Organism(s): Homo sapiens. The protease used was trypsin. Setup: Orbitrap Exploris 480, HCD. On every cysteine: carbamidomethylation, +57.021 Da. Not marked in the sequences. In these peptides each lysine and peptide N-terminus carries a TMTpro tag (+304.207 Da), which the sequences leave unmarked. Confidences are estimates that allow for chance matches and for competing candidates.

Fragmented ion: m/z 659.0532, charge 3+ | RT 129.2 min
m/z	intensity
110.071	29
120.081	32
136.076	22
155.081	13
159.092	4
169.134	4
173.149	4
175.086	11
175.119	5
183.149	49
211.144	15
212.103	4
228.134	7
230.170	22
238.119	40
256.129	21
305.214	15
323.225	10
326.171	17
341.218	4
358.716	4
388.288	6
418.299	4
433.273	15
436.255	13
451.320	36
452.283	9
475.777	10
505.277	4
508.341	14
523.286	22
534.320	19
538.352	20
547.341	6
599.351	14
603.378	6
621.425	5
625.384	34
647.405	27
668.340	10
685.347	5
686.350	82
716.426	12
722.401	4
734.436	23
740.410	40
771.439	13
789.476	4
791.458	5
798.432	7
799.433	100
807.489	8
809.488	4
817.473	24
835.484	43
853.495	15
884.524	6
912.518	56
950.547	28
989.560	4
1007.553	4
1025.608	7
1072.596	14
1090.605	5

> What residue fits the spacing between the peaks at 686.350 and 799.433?
Gap: 113.083 | Match: leucine or isoleucine (L/I) | Residue mass: 113.084

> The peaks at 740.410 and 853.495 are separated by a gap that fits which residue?
Observed difference: 113.085. Matching residue: leucine or isoleucine (L/I). Residue mass: 113.084.

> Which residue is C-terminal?
Lysine, written K.

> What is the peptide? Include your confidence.
MSYLLLPLDSSK, 0.99

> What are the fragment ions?
136.076,Imm-Y
183.149,int LP-CO
211.144,int LP
305.214,intact tag
326.171,int PLD
436.255,b1
451.320,y1
475.777,y6++
505.277,b2-H2O
523.286,b2
538.352,y2
625.384,y3
668.340,b3-H2O
686.350,b3
722.401,y4-H2O
740.410,y4
771.439,a4
799.433,b4
835.484,y5-H2O
853.495,y5
884.524,a5
912.518,b5
950.547,y6
1025.608,b6

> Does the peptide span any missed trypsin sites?
There are none.

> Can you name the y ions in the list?
y1, y2, y3, y4, y5 and y6.

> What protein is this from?
Myotubularin-related protein 5 (SBF1, O95248), residues 765 to 776.

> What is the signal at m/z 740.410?
The m/z 740.410 peak is y4, meaning the last 4 residues (DSSK), charge 1+.